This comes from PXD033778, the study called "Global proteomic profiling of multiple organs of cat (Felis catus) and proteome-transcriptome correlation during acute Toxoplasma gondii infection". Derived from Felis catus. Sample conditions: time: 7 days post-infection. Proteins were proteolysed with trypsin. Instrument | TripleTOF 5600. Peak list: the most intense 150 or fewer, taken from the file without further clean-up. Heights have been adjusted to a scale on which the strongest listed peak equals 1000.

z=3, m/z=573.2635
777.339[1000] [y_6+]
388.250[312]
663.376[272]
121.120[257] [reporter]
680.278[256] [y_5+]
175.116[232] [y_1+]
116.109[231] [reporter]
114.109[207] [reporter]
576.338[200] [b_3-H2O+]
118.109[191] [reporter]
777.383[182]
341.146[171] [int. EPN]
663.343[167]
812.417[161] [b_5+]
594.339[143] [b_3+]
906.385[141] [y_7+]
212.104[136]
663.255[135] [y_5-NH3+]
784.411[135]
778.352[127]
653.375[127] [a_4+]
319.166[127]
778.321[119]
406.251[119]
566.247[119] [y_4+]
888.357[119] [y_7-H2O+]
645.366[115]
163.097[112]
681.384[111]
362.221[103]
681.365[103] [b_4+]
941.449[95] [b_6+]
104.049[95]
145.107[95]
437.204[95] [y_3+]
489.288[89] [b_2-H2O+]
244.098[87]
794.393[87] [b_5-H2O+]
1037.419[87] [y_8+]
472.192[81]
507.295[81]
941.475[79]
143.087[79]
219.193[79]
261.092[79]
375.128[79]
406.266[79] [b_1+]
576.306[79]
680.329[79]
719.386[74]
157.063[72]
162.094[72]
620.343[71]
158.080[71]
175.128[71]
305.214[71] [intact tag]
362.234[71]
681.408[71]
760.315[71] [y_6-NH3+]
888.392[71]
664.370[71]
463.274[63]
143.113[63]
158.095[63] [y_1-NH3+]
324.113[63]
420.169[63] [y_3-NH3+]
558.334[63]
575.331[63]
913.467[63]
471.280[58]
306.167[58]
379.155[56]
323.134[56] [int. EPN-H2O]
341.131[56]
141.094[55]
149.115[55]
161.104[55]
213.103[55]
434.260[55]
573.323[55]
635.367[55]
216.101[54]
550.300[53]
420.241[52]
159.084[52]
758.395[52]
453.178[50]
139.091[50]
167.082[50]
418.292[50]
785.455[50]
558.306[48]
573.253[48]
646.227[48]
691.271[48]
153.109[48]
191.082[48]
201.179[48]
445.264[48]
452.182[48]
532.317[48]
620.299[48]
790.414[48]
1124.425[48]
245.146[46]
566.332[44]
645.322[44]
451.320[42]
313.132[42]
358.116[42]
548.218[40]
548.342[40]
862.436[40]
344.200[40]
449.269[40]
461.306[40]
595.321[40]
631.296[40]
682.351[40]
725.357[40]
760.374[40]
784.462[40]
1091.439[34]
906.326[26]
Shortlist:
1. [iTRAQ8plex]-TTSSMEPNEMMR: 0.99
Modified residues: an iTRAQ 8-plex tag on the N-terminus
Elemental formula: C61[13C]7H116N19[15N]O25S3
Protein: non-specific serine/threonine protein kinase (MARK2, A0ABI8AI75)
Protein positions: 692-703
Protein's organism: Felis catus
Observed mass: 1716.769 Da
Residues the ladder does not order: T2-S3